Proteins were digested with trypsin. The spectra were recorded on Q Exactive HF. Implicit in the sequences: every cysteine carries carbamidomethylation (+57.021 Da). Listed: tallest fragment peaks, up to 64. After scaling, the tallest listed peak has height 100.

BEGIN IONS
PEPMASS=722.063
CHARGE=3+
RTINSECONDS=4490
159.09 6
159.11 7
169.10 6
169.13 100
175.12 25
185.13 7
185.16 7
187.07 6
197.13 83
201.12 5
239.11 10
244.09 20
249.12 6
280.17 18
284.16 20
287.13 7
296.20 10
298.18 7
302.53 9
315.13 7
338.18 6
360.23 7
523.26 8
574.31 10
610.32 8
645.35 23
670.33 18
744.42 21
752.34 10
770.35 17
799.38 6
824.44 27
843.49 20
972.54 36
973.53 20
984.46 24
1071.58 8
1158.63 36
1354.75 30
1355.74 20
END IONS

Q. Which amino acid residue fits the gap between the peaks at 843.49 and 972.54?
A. A residue mass of 129.04, that of glutamate (E), matches the observed gap of 129.05.

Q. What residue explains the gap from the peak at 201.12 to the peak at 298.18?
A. Here the gap is 97.06, a match for proline (P) with its residue mass of 97.05.

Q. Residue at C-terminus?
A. Arginine [R].

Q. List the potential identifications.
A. LSPVVGADAPVSVEVVAHVYR, probability 99%

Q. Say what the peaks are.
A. y1 = 175.12 | b2 = 201.12 | internal GAD = 244.09 | b3-H2O = 280.17 | internal SPV = 284.16 | internal PVV = 296.20 | b3 = 298.18 | internal GADA = 315.13 | y2 = 338.18 | y4 = 574.31 | y5 = 645.35 | y6 = 744.42 | y7 = 843.49 | y8 = 972.54 | y19-H2O++ = 973.53 | y9 = 1071.58 | y10 = 1158.63 | y12 = 1354.75
Another precursor seems to contribute: THLMDATPVTLGQEFGGYAR (3+), giving b2 = 239.11 | y5 = 523.26 | y6 = 670.33 | b7 = 770.35 | y7 = 799.38 | y9 = 984.46